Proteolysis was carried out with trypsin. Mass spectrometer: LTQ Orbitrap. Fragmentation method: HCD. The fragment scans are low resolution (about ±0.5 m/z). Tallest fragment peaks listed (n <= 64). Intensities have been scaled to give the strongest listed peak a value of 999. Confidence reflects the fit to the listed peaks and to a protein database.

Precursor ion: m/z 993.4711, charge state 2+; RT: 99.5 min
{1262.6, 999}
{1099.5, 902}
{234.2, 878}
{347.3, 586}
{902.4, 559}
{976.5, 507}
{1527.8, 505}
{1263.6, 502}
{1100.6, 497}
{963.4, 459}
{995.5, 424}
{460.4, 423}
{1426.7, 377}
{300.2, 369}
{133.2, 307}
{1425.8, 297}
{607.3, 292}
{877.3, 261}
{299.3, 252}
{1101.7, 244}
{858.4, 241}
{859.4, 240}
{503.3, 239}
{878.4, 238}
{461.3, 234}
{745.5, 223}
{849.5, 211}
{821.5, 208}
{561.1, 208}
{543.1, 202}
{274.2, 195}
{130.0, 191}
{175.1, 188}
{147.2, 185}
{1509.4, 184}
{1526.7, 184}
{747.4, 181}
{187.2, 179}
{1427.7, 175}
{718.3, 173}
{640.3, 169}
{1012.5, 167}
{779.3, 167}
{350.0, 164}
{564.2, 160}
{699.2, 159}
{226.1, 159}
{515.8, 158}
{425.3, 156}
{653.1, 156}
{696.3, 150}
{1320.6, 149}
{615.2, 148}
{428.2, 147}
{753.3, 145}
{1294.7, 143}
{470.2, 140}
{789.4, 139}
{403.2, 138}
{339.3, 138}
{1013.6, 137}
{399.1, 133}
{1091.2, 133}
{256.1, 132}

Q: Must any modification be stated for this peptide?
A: Yes, this peptide carries carbamidomethylation on C4.

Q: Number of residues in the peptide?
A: 16 residues long.

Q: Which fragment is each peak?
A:
| m/z | ion |
|---|---|
| 147.2 | y1 +K |
| 234.2 | y2 +S |
| 347.3 | y3 +I |
| 460.4 | y4 +L |
| 607.3 | y5 +F |
| 849.5 | y7 +NQ |
| 1012.5 | y8 +Y |
| 1099.5 | y9 +S |
| 1262.6 | y10 +Y |
| 1425.8 | y11 +Y |
| 187.2 | b2 +AD |
| 300.2 | b3 +L |
| 561.1 | b5 +C(+57.02)T |
| 543.1 | b5-H2O |
| 696.3 | a6 |
| 1526.7 | y12 or b12 |
| 1013.6 | y8 isotope |
| 1100.6 | y9 isotope |
| 1263.6 | y10 isotope |

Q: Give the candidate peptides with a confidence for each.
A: {"ADLC(+57.02)TYYSYNQFLISK": 0.99}

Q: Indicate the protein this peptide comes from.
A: 28S rRNA (Cytosine(4447)-C(5))-methyltransferase (nop2, A0A8M1P6F7), residues 270 to 285.

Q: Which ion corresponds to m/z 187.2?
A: The peak at m/z 187.2 is the ion b2, which here means the first 2 residues (AD), charge 1+.

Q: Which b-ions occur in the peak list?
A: b2, b3 and b5.